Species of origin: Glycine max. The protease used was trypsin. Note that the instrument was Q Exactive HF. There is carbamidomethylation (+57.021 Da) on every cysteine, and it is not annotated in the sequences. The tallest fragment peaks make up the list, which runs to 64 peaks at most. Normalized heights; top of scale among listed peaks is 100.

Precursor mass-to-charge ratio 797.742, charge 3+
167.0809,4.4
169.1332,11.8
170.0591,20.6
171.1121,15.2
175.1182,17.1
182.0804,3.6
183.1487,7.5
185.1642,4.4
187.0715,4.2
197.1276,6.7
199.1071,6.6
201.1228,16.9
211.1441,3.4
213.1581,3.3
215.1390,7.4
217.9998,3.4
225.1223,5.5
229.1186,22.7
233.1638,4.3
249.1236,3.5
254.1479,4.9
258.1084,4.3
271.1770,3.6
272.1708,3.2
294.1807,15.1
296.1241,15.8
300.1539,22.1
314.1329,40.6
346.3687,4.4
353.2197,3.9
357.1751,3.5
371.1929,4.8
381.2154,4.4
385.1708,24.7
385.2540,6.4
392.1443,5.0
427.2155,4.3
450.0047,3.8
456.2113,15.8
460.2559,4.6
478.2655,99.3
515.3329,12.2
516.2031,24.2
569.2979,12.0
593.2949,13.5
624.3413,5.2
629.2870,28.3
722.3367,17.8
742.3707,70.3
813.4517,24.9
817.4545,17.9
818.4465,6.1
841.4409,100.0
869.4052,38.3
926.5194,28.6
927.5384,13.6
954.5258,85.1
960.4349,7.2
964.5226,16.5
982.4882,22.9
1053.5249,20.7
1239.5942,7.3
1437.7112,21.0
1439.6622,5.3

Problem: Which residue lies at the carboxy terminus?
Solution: Lysine [K].

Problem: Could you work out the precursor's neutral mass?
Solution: 2390.204 Da, which is the difference m/z − 1.00728 multiplied by 3.

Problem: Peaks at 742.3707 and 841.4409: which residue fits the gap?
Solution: The residue mass of valine (V) is 99.0684, which matches the gap of 99.0702.

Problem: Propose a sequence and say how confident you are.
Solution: RDEDLLVLPTDAALFEDPSFK (prob. 0.99)

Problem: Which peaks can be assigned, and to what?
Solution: 171.11 -> PT-CO internal | 183.15 -> LP-CO internal | 185.16 -> LV-CO internal | 187.07 -> DA internal | 199.11 -> PT internal | 201.12 -> DL-CO internal | 211.14 -> LP internal | 213.16 -> LV internal | 229.12 -> DL internal | 258.11 -> DAA internal | 294.18 -> y2 | 296.12 -> PTD-H2O internal | 314.13 -> PTD internal | 371.19 -> DAAL internal | 381.22 -> y3 | 385.17 -> PTDA internal | 392.14 -> FED internal | 427.22 -> LPTD internal | 456.21 -> PTDAA internal | 460.26 -> y4-H2O | 478.27 -> y4 | 516.20 -> b4 | 593.29 -> y5 | 629.29 -> b5 | 722.34 -> y6 | 742.37 -> b6 | 813.45 -> a7 | 841.44 -> b7 | 869.41 -> y7 | 954.53 -> b8 | 982.49 -> y8 | 1053.52 -> y9 | 1239.59 -> y11

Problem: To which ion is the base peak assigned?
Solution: m/z 841.4409 is labelled b7, which refers to the first 7 residues (RDEDLLV), charge 1+.

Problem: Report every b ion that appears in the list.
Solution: b4, b5, b6, b7 and b8.

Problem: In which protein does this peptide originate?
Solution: L-ascorbate peroxidase (LOC100784258, I1KAB1), residues 303 to 323.